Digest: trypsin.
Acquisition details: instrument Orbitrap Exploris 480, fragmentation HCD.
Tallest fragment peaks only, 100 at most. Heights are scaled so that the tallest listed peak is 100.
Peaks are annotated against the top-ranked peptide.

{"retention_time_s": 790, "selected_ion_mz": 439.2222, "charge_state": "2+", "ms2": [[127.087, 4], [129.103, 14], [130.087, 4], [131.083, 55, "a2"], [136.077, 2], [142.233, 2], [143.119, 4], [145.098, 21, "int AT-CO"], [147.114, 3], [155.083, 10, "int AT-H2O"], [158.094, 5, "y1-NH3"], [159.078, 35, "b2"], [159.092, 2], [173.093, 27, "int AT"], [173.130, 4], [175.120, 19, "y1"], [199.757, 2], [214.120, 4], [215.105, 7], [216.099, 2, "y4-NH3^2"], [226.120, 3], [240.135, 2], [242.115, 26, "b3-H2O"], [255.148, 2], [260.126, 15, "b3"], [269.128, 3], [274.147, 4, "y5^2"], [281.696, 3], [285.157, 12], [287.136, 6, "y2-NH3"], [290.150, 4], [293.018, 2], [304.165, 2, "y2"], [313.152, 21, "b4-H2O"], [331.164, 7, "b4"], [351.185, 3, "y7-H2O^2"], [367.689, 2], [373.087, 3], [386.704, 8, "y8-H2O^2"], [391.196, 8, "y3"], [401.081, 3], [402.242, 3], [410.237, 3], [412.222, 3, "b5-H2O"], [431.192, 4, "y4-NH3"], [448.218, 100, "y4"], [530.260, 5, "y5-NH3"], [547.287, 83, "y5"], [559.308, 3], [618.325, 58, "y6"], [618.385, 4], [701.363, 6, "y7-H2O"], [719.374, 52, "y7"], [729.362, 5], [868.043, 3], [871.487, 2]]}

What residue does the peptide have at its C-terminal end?
Arginine, symbol R.

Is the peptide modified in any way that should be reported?
No, there is none to report.

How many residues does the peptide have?
9 amino acid residues.

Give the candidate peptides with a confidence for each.
SATAVGSER
Match probability: 99%

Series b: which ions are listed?
b2, b3 and b4.

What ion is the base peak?
m/z 448.218 represents y4, namely the last 4 residues (GSER), charge 1+.